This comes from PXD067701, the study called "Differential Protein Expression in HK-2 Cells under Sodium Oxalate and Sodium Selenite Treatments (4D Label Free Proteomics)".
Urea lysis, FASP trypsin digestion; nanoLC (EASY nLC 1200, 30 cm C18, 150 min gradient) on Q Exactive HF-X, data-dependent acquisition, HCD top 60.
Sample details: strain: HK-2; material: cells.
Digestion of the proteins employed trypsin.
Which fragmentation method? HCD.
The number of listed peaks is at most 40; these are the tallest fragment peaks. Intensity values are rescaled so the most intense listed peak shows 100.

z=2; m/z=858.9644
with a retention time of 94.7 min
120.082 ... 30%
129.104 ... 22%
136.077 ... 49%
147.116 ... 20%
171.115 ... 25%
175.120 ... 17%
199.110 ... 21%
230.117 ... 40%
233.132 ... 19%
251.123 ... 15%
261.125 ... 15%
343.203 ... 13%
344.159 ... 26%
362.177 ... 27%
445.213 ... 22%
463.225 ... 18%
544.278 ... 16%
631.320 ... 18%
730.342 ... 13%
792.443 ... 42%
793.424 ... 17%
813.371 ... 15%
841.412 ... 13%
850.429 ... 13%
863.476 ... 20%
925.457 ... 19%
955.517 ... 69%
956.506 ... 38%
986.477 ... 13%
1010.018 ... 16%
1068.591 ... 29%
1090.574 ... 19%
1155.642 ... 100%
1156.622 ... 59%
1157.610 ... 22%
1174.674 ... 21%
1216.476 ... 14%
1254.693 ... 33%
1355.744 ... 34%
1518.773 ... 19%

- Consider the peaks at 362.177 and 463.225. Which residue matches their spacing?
  The step is 101.048; threonine (T) has residue mass 101.048 and matches it.

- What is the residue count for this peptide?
  Length: 15 residues.

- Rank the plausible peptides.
  1) TPYTVSIYGVIQGYR: 0.99

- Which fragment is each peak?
  y8 955.517
Imm-Y 136.077
y7 792.443
y12 1355.744
y11 1254.693
y9 1068.591
b3 362.177
b3-18 344.159
a2 171.115
b4-18 445.213
b2 199.110
PY-28 internal 233.132
b4 463.225
b6-18 631.320
y1 175.120
b5-18 544.278
PY internal 261.125

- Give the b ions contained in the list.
  b2, b3 and b4.

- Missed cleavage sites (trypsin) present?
  None.

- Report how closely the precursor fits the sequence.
  We calculate m/z 858.9514, so the error is +15.1 ppm.